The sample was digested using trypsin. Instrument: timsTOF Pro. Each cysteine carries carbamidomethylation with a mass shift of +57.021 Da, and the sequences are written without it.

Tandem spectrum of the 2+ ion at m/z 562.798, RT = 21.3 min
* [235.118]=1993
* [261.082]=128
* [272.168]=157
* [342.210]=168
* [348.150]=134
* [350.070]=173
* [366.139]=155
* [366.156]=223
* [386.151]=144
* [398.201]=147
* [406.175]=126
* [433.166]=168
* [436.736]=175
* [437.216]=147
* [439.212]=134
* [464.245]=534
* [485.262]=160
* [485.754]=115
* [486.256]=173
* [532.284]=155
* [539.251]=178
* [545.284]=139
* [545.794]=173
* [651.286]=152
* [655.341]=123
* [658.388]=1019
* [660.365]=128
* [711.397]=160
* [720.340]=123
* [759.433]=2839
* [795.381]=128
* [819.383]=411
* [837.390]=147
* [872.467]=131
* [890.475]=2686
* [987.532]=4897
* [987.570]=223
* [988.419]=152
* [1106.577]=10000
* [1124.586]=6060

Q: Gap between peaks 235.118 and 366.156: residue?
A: The peaks are 131.038 apart, matching methionine (M) with residue mass 131.040.

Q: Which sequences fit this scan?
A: HPMTAEVALR (99%)

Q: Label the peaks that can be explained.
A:
235.118	b2
342.210	y3-17
348.150	b3-18
366.156	b3
436.736	y8-18^2
485.262	y9-18^2
485.754	y9-17^2
658.388	y6
759.433	y7
819.383	b8-18
837.390	b8
872.467	y8-18
890.475	y8
987.532	y9
1124.586	precursor

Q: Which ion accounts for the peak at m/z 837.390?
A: The peak at m/z 837.390 comes from b8, that is, the first 8 residues (HPMTAEVA), charge 1+.

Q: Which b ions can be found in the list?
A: b2, b3 and b8.

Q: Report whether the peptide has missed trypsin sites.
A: None were missed.